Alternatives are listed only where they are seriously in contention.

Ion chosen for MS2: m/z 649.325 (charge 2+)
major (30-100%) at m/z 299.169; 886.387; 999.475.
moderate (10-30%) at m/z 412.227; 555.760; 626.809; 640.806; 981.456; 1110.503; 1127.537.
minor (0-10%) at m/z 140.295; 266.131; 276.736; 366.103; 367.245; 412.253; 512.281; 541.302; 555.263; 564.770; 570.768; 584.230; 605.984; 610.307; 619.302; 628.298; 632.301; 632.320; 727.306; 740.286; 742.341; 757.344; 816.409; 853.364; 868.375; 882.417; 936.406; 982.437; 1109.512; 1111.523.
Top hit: (+57.02)-LQLEETDHQK
Probability correct: 80%
Alternatives: anything else, 20%
Precursor neutral mass: 1296.635 Da
Interpreted peaks:
b2	299.169
y3	412.227
b3	412.253
b4	541.302
y9-H2O²⁺	555.263
y9-NH3²⁺	555.760
y5	628.298
prec-NH3²⁺	640.806
y6	757.344
y7-H2O	868.375
y7	886.387
y8-H2O	981.456
y8-NH3	982.437
y8	999.475
y9-H2O	1109.512
y9-NH3	1110.503
y9	1127.537

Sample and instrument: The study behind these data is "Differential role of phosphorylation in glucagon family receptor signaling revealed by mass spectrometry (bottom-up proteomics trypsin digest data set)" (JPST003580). Taxonomy: Homo sapiens. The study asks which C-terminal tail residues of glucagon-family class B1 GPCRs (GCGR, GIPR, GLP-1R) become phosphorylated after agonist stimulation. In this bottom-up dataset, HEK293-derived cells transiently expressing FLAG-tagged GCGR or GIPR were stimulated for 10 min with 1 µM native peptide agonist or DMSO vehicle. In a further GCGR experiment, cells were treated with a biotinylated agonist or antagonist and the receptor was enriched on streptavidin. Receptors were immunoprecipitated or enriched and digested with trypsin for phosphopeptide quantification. Conditions of this sample: strain: FreeStyle 293-F; material: cells; treatment: biotinylated GCGR antagonist; dose: 1 µM; time: 10 min. The digest was prepared with trypsin.